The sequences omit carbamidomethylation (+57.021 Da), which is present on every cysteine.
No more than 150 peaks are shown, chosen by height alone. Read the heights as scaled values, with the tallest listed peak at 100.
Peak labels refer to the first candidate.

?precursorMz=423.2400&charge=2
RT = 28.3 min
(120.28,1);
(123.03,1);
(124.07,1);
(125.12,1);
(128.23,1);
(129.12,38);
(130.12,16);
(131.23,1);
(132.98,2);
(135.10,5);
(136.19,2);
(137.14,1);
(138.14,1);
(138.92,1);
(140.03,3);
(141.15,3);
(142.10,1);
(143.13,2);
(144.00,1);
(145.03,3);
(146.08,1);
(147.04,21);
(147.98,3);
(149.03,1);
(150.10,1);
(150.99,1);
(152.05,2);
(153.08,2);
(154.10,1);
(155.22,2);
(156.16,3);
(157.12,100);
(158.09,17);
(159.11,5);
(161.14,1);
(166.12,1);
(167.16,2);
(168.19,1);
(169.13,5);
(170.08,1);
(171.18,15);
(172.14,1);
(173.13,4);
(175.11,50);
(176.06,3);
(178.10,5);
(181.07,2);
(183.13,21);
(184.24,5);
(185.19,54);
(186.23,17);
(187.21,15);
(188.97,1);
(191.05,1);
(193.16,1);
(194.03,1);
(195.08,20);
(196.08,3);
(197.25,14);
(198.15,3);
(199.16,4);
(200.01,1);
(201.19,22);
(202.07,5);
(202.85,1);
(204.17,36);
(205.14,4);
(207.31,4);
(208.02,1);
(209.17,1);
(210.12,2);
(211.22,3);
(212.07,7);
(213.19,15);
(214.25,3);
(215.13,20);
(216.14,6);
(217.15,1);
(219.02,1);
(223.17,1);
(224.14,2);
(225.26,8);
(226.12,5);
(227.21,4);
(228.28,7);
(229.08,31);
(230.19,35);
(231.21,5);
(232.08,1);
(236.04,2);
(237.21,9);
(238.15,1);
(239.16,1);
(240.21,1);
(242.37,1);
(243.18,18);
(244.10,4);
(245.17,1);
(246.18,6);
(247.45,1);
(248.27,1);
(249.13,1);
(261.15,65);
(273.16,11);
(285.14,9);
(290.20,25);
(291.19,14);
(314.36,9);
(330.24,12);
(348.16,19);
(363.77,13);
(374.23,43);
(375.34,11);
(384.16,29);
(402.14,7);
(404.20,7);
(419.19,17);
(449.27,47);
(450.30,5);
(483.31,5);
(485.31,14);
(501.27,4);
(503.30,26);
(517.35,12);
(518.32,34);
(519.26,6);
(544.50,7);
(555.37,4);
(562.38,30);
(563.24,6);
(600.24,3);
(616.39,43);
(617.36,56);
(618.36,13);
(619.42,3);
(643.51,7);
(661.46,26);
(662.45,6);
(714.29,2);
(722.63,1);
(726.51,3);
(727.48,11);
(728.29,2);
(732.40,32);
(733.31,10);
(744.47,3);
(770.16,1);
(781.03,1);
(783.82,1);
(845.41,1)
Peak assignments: y1 147.04; y2 204.17; y3 261.15; y4 374.23; y5 503.30; y6 616.39; y7 744.47; b2 230.19; y1-H2O 129.12; y3-H2O 243.18; y5-H2O 485.31; y7-H2O 726.51; b2-H2O 212.07; b2-NH3 213.19; y4+i 375.34
Ranked matches:
  TQLELGGK, probability 99%
Modifications: none
Formula: C36H64N10O13
Theoretical neutral mass: 844.4654 Da
Precursor mass error: +0.0 ppm
Intensity explained: 25%
Cleavages seen: 7 of 7
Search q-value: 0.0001
Measured neutral mass: 844.465 Da

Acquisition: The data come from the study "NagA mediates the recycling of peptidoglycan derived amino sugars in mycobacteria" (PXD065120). Source organism: Mycolicibacterium smegmatis. Recorded for this sample: material: whole cells; medium: Middlebrook 7H9; time: mid-exponential phase (OD600 0.8); genotype: wild type. Digestion: trypsin. Measurements were performed with Orbitrap Fusion as the instrument. Expect fragment mass errors of up to 0.5 m/z.